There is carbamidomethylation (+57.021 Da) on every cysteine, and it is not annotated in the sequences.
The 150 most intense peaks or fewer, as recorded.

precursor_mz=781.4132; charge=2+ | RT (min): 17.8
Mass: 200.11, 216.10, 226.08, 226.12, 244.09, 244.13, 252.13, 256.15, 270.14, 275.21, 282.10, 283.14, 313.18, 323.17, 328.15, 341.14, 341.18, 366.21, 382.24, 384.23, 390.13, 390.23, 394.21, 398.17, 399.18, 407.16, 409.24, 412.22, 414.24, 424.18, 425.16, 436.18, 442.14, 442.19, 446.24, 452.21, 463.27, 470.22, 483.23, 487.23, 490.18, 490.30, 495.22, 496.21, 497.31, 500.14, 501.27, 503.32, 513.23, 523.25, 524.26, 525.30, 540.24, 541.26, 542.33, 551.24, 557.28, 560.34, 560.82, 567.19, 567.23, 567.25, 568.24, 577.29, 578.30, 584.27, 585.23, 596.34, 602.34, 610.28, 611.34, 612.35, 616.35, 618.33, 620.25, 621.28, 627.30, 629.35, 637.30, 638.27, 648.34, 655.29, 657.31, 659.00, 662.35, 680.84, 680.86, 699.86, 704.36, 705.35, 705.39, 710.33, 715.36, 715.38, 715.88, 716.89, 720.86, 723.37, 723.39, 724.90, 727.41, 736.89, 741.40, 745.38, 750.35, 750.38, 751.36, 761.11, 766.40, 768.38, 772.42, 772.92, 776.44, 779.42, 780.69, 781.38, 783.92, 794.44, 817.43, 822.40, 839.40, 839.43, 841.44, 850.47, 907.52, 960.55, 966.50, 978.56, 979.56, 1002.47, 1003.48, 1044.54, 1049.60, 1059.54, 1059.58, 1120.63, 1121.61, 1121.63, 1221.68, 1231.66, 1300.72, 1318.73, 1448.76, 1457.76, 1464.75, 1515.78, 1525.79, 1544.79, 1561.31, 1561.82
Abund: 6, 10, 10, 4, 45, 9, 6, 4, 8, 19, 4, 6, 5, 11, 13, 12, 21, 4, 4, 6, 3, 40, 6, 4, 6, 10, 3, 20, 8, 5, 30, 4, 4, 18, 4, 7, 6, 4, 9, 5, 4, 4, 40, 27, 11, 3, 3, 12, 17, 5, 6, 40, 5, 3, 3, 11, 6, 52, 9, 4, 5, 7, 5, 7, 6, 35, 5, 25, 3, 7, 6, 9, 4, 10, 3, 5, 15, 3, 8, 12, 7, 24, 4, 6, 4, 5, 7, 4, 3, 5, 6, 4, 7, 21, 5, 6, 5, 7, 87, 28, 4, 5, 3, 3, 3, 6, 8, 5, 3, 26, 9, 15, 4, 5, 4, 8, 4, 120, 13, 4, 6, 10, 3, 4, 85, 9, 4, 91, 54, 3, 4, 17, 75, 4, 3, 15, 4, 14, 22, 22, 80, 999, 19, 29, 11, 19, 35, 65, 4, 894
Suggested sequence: NEPTAAALAYGLDKK (prob. 99%)
Modified residues: none; Formula: C69H112N18O23; Theoretical neutral mass: 1560.8148 Da; Backbone bonds with an ion: 12 of 14; Source protein: Chaperone protein DnaK (dnaK, B2UKV6); Residues: 172-186; Precursor neutral mass: 1560.812 Da; Specificity: one end was not made by the enzyme; Order not shown by the fragments: N1-E2
Fragment annotation: a2 (216.10); b2-H2O (226.08); b2 (244.09); PTA-H2O internal (252.13); PTA internal (270.14); y2 (275.21); EPT internal (328.15); b3 (341.14); PTAA internal (341.18); y3 (390.23); PTAAA internal (412.22); b4-H2O (424.18); b4-NH3 (425.16); b4 (442.19); b5-H2O (495.22); y4 (503.32); b5 (513.23); y10^2 (525.30); y5-H2O (542.33); y5 (560.34); y11^2 (560.82); b6-NH3 (567.25); b6 (584.27); y12-H2O^2 (602.34); y12^2 (611.34); b7-H2O (637.30); b7-NH3 (638.27); b7 (655.29); y6-H2O (705.39); y14-H2O^2 (715.38); y14-H2O^2 iso1 (715.88); y6 (723.39); b8-H2O (750.38); b8-NH3 (751.36); b8 (768.38); y7 (794.44); b9-NH3 (822.40); b9 (839.43); y8 (907.52); y9-H2O (960.55); y9 (978.56); y9 iso1 (979.56); y10 (1049.60); y11 (1120.63); y11 iso1 (1121.63); y12 (1221.68); y13-H2O (1300.72); y13 (1318.73); precursor (1561.82)

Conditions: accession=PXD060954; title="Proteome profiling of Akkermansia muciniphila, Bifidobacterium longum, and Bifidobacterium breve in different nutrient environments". Organism of origin: Akkermansia muciniphila ATCC BAA-835. Sample conditions: strain: ATCC BAA-835; treatment: monoculture; medium: BHI base medium; material: cell pellet; time: 24 h. Proteins were proteolysed with trypsin. The instrument used was timsTOF Pro.